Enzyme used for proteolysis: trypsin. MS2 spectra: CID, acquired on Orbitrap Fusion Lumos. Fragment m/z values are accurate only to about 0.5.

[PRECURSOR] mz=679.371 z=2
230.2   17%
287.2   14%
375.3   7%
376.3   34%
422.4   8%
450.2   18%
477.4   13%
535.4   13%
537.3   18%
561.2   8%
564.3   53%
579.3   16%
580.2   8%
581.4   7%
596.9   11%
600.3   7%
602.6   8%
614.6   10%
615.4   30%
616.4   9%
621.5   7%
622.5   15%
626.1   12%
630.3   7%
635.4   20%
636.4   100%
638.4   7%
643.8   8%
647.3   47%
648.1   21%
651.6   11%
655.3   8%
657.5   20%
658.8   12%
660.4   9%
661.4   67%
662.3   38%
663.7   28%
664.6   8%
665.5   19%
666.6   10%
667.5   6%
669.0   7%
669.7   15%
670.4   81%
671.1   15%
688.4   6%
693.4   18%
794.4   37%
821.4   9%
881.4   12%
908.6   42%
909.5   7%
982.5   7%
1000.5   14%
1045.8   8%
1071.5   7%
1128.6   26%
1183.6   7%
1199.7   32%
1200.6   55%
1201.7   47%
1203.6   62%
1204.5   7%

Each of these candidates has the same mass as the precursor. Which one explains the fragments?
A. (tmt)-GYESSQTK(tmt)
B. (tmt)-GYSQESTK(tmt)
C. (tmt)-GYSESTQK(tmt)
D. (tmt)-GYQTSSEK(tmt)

Answer: B

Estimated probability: 0.99
Interpreted peaks:
y1 376.3
y2 477.4
y3 564.3
y4 693.4
y5 821.4
y6 908.6
y7 1071.5
b1 287.2
b2 450.2
b3 537.3
b4 665.5
b5 794.4
b6 881.4
b7 982.5
b4-H2O 647.3
a2 422.4
p-H2O²⁺ 670.4
b4 iso1 666.6
y6 iso1 909.5